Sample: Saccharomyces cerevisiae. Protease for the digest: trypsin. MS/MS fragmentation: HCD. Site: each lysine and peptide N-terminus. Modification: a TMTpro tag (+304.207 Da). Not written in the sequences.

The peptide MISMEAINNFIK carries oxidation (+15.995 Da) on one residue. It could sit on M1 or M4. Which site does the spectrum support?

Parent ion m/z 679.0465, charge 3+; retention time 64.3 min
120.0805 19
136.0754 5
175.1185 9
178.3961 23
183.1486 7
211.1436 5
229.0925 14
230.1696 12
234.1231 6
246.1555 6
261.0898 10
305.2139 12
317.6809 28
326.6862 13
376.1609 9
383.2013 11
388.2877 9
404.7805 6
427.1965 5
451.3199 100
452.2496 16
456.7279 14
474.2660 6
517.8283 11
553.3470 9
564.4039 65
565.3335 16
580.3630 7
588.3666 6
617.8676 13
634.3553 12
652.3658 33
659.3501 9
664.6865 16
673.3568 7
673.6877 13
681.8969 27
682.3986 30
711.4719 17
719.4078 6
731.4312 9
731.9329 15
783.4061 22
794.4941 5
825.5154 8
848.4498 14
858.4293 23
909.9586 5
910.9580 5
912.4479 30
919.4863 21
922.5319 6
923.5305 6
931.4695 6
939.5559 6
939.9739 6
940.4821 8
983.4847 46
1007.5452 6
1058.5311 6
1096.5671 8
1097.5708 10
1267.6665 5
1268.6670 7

Localization to M1 is in line with b1 at 452.2496, b2 at 565.3335 and b3 at 652.3658; localization to M4 is not. The site is M1: M(ox)ISMEAINNFIK.

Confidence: 0.99
Explained peaks:
- 451.3199: y1
- 564.4039: y2
- 711.4719: y3
- 825.5154: y4
- 939.5559: y5
- 452.2496: b1
- 565.3335: b2
- 652.3658: b3
- 783.4061: b4
- 912.4479: b5
- 983.4847: b6
- 1096.5671: b7
- 922.5319: y5-NH3
- 588.3666: b3-CH4SO
- 634.3553: b3-H2O
- 719.4078: b4-CH4SO
- 848.4498: b5-CH4SO
- 919.4863: b6-CH4SO
- 229.0925: internal-NN
- 261.0898: internal-ME
- 376.1609: internal-NNF
- 120.0805: immonium F
- 305.2139: cleaved tag
- 923.5305: y5-NH3 isotope
- 1097.5708: b7 isotope